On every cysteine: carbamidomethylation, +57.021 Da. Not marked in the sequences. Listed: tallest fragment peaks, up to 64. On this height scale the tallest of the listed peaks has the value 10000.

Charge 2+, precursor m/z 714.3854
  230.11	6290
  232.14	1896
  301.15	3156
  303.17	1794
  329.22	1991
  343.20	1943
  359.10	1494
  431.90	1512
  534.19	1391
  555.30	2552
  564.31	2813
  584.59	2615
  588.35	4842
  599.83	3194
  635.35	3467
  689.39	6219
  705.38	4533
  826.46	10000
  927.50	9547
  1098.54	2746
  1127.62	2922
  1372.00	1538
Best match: SAAAK[+72.0211]THTTALAGR
Assignment confidence: good
Also possible: none found
Explained intensity: 83% | Bond coverage: 9 of 13 | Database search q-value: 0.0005 | Species: Homo sapiens
Labelled peaks: 232.14: y2 +GR; 303.17: y3 +A; 588.35: y6 +TAL; 689.39: y7 +T; 826.46: y8 +H; 927.50: y9 +T; 1127.62: y10 +K[+72.0211]; 564.31: y10²⁺; 599.83: y11²⁺ +A; 635.35: y12²⁺ +A; 230.11: b3 +SAA; 301.15: b4 +A; 555.30: y10-H2O²⁺; 705.38: prec-H2O²⁺; 343.20: AAK[+72.0211] internal

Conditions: The sample was prepared from Homo sapiens. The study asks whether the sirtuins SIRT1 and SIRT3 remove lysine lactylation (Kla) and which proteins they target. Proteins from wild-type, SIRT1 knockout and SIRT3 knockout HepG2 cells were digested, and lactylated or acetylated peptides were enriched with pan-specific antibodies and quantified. Experimental condition: strain: HepG2; material: cells; health: hepatoblastoma; genotype: wild type; extract: lysine lactylation peptide enrichment (pan anti-Kla). Protein cleavage by trypsin. MS2 spectra: HCD, acquired on Q Exactive HF.